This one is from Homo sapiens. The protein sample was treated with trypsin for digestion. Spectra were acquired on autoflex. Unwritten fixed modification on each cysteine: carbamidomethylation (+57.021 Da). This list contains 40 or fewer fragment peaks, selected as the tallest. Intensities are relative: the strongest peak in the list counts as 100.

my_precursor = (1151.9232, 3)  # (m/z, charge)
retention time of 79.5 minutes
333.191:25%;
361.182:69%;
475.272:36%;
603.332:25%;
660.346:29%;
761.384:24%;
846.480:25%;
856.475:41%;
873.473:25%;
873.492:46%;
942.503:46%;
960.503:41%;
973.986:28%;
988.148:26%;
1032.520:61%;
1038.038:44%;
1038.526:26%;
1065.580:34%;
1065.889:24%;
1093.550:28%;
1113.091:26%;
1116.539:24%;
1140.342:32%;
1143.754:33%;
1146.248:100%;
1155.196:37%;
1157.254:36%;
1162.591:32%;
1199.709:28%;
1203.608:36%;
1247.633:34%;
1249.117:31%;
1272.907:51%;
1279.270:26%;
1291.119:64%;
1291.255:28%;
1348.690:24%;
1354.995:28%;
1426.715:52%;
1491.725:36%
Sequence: NFVLQGTLSGDFTPITQGHTDELWGLAIHASK - toss-up, 60%
Neutral mass: 3452.748 Da
Labelled peaks:
1146.25  p-NH3+++
361.18  b3
1291.12  y24++
1426.72  y27++
942.50  b9-H2O
873.49  b8
960.50  b9
1247.63  y23++
333.19  a3